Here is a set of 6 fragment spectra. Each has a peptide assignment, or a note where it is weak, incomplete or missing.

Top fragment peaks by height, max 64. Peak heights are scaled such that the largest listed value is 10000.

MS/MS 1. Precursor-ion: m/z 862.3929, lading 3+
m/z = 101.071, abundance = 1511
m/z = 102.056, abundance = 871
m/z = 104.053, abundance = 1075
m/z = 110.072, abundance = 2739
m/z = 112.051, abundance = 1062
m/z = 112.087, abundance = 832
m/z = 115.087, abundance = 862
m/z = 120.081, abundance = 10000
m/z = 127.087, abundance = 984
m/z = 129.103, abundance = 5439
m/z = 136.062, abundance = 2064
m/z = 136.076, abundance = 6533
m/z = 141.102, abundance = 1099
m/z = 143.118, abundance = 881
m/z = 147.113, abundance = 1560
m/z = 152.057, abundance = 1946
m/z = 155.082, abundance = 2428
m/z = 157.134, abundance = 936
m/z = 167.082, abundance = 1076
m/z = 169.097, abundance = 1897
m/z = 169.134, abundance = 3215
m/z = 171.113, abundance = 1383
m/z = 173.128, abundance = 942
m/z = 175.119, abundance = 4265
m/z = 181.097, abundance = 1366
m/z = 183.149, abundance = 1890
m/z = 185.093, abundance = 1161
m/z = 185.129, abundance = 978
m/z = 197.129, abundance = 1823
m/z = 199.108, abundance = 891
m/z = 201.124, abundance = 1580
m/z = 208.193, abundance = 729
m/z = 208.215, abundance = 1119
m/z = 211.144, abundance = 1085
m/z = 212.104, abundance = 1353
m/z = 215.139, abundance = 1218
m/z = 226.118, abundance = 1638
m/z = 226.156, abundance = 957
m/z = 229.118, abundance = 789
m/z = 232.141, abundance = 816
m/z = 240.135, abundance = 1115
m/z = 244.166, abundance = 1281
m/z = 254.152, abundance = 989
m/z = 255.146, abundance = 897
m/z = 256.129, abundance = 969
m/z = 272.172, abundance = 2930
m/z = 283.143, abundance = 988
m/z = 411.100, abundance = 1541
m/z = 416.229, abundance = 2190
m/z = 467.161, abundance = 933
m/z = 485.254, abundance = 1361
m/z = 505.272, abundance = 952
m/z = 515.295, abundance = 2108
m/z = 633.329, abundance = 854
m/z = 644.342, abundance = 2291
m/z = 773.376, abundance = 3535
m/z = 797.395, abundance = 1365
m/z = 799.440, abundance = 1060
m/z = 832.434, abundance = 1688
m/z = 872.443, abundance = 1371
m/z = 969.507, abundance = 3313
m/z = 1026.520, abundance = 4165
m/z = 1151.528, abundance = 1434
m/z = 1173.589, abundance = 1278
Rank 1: ELS(+79.97)PERGDAVDYFGPVEEVGSPR
Chance of being right: 0.99
Bonds covered: 10 of 22
Protein's organism: Neurospora crassa
Matched peaks:
102.056: a1
112.087: Imm-R-NH3
120.081: Imm-F
127.087: int. GP-CO
136.076: Imm-Y
143.118: int. AV-CO
155.082: int. GP
167.082: int. SP-H2O
169.134: int. PV-CO
171.113: int. AV
175.119: y1
185.093: int. SP
197.129: int. PV
201.124: int. VE-CO
215.139: a2
229.118: int. VE
254.152: int. GPV
255.146: y2-NH3
272.172: y2
416.229: y4
485.254: y9²⁺
515.295: y5
644.342: y6
773.376: y7
872.443: y8
969.507: y9
1026.520: y10
1151.528: b11-H3PO4
1173.589: y11

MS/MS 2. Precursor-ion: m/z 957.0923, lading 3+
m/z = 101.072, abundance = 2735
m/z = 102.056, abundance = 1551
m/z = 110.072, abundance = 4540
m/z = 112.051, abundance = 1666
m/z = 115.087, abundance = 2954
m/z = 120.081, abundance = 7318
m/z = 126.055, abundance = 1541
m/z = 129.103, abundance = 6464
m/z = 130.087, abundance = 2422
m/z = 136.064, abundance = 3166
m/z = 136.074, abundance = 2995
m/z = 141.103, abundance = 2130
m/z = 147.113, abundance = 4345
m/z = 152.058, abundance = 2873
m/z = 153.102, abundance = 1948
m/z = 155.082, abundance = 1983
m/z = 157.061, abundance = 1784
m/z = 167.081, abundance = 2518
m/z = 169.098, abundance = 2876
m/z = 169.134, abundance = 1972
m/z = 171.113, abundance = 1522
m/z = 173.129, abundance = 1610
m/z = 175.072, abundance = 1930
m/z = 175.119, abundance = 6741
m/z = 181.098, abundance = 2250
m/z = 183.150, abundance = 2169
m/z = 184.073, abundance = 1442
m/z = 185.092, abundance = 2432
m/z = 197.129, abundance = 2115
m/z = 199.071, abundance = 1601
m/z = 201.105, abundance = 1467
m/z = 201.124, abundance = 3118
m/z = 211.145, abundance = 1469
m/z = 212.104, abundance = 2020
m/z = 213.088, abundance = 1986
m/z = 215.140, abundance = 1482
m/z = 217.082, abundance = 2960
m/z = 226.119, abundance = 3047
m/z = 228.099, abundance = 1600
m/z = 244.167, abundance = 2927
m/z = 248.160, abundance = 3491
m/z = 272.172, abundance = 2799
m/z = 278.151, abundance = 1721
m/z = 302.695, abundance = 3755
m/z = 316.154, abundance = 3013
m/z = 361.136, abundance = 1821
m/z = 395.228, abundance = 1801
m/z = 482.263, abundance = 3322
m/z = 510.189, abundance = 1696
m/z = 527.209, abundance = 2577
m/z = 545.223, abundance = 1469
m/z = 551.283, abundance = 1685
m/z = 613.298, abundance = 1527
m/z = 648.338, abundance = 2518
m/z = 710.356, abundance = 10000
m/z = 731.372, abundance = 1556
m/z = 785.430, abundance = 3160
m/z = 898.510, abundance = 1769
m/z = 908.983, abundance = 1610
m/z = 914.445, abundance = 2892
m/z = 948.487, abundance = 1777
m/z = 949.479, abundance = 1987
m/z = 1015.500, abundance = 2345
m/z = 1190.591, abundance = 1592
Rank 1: SSADTTPPPQLDTLS(+79.97)NM(+15.99)TGFPMSFTK via the M+2 peak
Chance of being right: 0.35
Alternative assignments: SSADTT(+79.97)PPPQLDTLSNM(+15.99)TGFPMSFTK via the M+2 peak (0.30); SSADTTPPPQLDT(+79.97)LSNM(+15.99)TGFPMSFTK via the M+2 peak (0.15); SSADT(+79.97)TPPPQLDTLSNM(+15.99)TGFPMSFTK via the M+2 peak (0.05)
The fragments leave the site open.
Protein's organism: Neurospora crassa
Matched peaks (best match):
101.072: Imm-Q
120.081: Imm-F
129.103: y1-H2O
130.087: y1-NH3
147.113: y1
157.061: b2-H2O
175.072: b2
228.099: b3-H2O
248.160: y2
361.136: b4
395.228: y3
482.263: y4
545.223: b6-H2O
551.283: int. PPQLD
613.298: y5
648.338: int. PPPQLD
710.356: y6
914.445: y8
1015.500: y9

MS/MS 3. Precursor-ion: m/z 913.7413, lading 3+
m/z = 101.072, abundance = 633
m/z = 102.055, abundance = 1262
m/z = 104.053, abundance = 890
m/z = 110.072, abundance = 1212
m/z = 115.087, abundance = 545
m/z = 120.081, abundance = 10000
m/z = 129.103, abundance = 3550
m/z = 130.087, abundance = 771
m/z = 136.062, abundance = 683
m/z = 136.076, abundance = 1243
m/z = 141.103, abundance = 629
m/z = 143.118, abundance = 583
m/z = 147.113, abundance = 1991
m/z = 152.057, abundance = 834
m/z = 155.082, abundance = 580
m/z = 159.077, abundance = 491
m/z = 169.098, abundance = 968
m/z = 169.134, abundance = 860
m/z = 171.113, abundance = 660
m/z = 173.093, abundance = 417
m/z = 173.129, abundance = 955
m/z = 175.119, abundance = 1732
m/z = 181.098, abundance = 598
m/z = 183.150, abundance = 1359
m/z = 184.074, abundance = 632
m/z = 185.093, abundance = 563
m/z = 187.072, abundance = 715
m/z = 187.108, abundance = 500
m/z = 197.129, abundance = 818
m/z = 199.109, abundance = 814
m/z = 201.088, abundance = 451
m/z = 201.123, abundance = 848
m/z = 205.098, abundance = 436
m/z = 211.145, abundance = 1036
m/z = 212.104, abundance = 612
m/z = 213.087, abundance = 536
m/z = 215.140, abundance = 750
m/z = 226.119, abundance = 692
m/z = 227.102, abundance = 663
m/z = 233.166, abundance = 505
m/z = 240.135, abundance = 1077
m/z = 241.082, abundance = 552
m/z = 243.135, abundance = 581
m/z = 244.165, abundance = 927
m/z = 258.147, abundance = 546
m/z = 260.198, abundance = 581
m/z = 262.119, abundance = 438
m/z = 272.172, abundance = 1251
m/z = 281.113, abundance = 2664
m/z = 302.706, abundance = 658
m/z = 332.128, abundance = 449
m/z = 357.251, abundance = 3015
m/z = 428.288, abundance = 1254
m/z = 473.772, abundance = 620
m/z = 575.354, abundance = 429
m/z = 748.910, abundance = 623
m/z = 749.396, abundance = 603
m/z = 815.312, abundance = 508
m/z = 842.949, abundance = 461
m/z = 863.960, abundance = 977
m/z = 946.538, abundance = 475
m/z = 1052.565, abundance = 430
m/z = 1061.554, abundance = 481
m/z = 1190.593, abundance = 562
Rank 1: EKVS(+79.97)VEVES(+79.97)TGEIEEEDLFAPLK via the M+2 peak
Chance of being right: 0.55
Alternative assignments: EKVS(+79.97)VEVEST(+79.97)GEIEEEDLFAPLK via the M+2 peak (0.25); EKVSVEVES(+79.97)T(+79.97)GEIEEEDLFAPLK via the M+2 peak (0.10)
The fragments leave the site open.
Protein's organism: Neurospora crassa
Matched peaks (best match):
102.055: a1
120.081: Imm-F
129.103: y1-H2O
130.087: y1-NH3
147.113: y1
240.135: b2-H2O
258.147: b2
260.198: y2
357.251: y3
428.288: y4
575.354: y5
1061.554: y9
1190.593: y10

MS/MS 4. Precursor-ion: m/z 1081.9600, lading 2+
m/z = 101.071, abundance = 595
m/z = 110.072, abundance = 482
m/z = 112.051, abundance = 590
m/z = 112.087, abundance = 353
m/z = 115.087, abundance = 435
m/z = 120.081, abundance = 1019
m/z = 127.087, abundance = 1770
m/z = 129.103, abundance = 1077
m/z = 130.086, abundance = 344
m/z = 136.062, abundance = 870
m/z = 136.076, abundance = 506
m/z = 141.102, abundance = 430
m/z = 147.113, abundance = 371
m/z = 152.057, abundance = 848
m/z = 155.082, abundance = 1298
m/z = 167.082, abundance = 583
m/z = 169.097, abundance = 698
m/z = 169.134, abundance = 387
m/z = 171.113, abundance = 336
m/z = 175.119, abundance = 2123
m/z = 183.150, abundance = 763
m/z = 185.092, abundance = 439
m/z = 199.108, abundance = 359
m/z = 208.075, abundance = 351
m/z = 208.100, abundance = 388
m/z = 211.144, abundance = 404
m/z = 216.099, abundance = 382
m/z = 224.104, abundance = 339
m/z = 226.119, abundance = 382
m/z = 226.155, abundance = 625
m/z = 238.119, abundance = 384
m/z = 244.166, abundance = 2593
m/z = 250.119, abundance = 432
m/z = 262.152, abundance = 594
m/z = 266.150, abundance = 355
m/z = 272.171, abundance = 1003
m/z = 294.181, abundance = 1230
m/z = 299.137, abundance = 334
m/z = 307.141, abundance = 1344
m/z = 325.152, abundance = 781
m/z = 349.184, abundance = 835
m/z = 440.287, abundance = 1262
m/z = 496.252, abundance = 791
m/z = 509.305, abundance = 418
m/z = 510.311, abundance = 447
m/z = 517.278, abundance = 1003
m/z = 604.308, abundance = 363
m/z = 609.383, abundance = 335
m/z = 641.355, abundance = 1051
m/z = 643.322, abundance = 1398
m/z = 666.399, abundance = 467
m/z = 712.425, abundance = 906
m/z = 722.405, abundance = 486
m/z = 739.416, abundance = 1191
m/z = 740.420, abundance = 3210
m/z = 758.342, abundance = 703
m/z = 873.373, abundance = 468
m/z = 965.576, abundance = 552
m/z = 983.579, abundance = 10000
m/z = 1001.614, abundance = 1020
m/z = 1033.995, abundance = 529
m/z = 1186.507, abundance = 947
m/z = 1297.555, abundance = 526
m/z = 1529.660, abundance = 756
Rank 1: GPST(+79.97)PLSQQGQQDDFFSSR via the M+1 peak
Chance of being right: 0.75
Alternative assignments: GPS(+79.97)TPLSQQGQQDDFFSSR via the M+1 peak (0.25)
The fragments leave the site open.
Protein's organism: Neurospora crassa
Matched peaks (best match):
101.071: Imm-Q
112.087: Imm-R-NH3
120.081: Imm-F
127.087: a2
155.082: b2
175.119: y1
224.104: b3-H2O
262.152: y2
325.152: b4-H3PO4
349.184: y3
496.252: y4
643.322: y5
758.342: y6
873.373: y7
1186.507: y10
1297.555: y11-NH3
1529.660: y13

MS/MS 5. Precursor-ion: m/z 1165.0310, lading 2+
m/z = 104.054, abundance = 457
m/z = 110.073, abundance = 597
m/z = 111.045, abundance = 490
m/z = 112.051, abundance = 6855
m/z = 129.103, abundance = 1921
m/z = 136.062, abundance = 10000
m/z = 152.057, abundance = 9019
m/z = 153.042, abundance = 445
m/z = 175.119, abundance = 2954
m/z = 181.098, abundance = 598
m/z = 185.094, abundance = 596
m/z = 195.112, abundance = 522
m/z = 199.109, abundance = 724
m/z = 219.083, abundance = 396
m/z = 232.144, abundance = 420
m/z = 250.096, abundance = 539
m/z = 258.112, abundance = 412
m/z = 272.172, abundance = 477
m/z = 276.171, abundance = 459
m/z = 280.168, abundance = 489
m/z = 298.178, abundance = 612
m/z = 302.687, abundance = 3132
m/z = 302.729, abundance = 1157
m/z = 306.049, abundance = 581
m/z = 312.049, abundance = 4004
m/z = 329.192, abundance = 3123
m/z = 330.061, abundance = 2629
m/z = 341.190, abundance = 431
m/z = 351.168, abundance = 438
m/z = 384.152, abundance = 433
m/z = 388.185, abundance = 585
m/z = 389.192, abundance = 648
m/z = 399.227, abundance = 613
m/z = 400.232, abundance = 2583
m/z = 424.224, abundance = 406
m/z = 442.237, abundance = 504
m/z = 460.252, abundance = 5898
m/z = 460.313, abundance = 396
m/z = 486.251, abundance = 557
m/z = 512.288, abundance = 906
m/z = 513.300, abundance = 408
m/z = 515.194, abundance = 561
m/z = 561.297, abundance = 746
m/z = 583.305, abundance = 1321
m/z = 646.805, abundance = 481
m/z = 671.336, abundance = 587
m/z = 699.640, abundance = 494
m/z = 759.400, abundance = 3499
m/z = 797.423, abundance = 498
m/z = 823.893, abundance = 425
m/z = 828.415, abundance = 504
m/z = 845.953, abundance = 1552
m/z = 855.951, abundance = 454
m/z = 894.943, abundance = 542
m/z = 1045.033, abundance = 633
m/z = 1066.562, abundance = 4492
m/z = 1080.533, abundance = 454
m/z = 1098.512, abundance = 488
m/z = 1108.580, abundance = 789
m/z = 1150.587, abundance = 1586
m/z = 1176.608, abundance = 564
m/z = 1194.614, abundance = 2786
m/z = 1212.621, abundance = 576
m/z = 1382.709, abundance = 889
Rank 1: TSSGMSPTVTSPPATS(+79.97)PTTPSTR via the M+1 peak
Chance of being right: 0.75
Alternative assignments: TSSGMSPTVTS(+79.97)PPATSPTTPSTR via the M+1 peak (0.10); other (0.15)
The fragments leave the site open.
Matched peaks (best match):
104.054: Imm-M
175.119: y1
258.112: b3-H2O
276.171: y2
280.168: int. PTV-H2O
298.178: int. PTV
399.227: int. PTVT
442.237: y4-H2O
460.252: y4
561.297: y5
583.305: int. PTVTSP
646.805: y12²⁺
759.400: y7
828.415: y8-H3PO4
1194.614: y12-H3PO4
1382.709: y14-H3PO4

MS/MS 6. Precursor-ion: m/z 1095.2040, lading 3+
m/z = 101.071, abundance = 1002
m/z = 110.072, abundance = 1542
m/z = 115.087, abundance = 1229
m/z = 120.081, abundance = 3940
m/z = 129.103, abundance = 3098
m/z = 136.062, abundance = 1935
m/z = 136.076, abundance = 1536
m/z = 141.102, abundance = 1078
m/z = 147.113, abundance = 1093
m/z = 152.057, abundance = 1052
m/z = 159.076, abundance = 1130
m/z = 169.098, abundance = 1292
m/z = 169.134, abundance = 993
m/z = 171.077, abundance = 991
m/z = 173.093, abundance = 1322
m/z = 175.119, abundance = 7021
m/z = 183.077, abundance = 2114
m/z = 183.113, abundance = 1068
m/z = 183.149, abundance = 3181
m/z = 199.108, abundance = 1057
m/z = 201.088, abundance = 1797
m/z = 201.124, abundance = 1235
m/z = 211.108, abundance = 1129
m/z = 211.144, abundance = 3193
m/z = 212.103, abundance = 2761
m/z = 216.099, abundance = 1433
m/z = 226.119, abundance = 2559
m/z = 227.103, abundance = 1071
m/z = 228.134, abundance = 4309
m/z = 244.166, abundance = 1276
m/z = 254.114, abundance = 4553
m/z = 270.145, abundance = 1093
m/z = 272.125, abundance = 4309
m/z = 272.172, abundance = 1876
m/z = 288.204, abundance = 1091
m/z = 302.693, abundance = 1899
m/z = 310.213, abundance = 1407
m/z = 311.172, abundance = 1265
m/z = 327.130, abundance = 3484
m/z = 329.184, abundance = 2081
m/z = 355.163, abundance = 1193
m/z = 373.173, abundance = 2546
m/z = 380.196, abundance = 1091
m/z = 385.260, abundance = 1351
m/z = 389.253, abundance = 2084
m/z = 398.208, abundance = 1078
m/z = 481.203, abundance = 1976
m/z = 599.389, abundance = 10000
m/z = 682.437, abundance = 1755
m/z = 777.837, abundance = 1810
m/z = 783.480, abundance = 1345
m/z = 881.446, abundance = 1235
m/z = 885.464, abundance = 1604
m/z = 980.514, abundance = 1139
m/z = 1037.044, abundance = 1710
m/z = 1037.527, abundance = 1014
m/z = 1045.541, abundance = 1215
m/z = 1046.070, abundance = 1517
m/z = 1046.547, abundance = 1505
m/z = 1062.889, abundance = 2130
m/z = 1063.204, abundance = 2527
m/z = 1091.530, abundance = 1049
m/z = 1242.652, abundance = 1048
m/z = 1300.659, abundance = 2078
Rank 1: LNTSVYSSHTPLPNDATVSSTEVTT(+79.97)PITIR via the M+2 peak
Chance of being right: 0.80
Alternative assignments: LNTSVYSSHTPLPNDATVSSTEVT(+79.97)TPITIR via the M+2 peak (0.10)
The fragments leave the site open.
Protein's organism: Neurospora crassa
Matched peaks (best match):
110.072: Imm-H
136.076: Imm-Y
175.119: y1
211.108: b2-NH3
228.134: b2
288.204: y2
311.172: b3-H2O
327.130: int. PND
329.184: b3
389.253: y3
398.208: b4-H2O
599.389: y5
682.437: y6-H3PO4
783.480: y7-H3PO4
881.446: y7
980.514: y8
1091.530: y9-H2O
1300.659: b12

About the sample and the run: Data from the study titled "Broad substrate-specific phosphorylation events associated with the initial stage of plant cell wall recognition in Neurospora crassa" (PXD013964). Sample species: Neurospora crassa. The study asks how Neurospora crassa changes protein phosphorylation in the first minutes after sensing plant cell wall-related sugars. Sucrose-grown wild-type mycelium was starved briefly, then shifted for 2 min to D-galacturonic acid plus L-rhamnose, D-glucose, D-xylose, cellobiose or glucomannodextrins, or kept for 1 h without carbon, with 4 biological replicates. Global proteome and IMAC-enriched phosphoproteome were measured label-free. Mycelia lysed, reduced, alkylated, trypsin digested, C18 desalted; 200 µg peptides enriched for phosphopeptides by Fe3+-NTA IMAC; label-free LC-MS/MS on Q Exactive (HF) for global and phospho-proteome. Enzyme: trypsin.